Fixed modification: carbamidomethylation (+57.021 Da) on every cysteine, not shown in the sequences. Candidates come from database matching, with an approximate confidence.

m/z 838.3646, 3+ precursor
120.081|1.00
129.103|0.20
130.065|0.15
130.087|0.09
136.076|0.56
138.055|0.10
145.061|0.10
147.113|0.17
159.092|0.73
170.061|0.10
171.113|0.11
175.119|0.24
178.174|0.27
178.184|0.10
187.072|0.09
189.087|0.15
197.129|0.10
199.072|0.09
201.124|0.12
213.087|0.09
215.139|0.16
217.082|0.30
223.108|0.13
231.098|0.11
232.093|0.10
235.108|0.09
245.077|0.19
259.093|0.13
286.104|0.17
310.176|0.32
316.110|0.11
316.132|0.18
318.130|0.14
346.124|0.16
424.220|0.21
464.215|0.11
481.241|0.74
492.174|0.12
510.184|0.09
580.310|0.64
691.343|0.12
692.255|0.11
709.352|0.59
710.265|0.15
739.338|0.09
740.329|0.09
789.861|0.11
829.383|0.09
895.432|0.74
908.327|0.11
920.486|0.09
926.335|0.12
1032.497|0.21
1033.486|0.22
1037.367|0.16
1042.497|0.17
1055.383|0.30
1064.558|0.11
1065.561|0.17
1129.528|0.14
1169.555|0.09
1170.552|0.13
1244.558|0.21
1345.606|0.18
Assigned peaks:
m/z 147.113: y1 +K
m/z 310.176: y2 +Y
m/z 424.220: y3 +N
m/z 481.241: y4 +G
m/z 580.310: y5 +V
m/z 709.352: y6 +E
m/z 895.432: y7 +W
m/z 1042.497: y8 +F
m/z 1129.528: y9 +S
m/z 1244.558: y10 +D
m/z 1345.606: y11 +T
m/z 145.061: b2 +SG
m/z 232.093: b3 +S
m/z 510.184: b5 +YD
m/z 710.265: b7 +EA
m/z 926.335: b9 +SE
m/z 1055.383: b10 +E
m/z 129.103: y1-H2O
m/z 130.087: y1-NH3
m/z 464.215: y4-NH3
m/z 691.343: y6-H2O
m/z 492.174: b5-H2O
m/z 692.255: b7-H2O
m/z 908.327: b9-H2O
m/z 1037.367: b10-H2O
m/z 189.087: int. SE-CO
m/z 197.129: int. IT-H2O
m/z 199.072: int. SE-H2O
m/z 215.139: int. IT
m/z 217.082: int. SE
m/z 231.098: int. EE-CO
m/z 235.108: int. SF
m/z 245.077: int. DE
m/z 259.093: int. EE
m/z 316.132: int. WE
m/z 346.124: int. SEE
m/z 120.081: imm(F)
m/z 136.076: imm(Y)
m/z 159.092: imm(W)
First choice: SGSYDEASEEITDSFWEVGNYK (99%)
PTMs: none; Chemical formula: C110H153N25O43; Calculated mass: 2512.0554 Da; Error: +6.6 ppm; Cleavages seen: 17 of 21; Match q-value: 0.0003; Source protein: Protein kinase C and casein kinase substrate in neurons protein 1 (Pacsin1, Q61644); Protein positions: 2-23; Species: Mus musculus; Stretches of unproven order: S1-G2, Y4-D5, E6-A7, S8-E9

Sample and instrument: Experimental condition: organism: Mus musculus; material: brain; treatment: sialidase. Enzyme used for proteolysis: trypsin. Spectra from Orbitrap Fusion Lumos, fragmentation method HCD.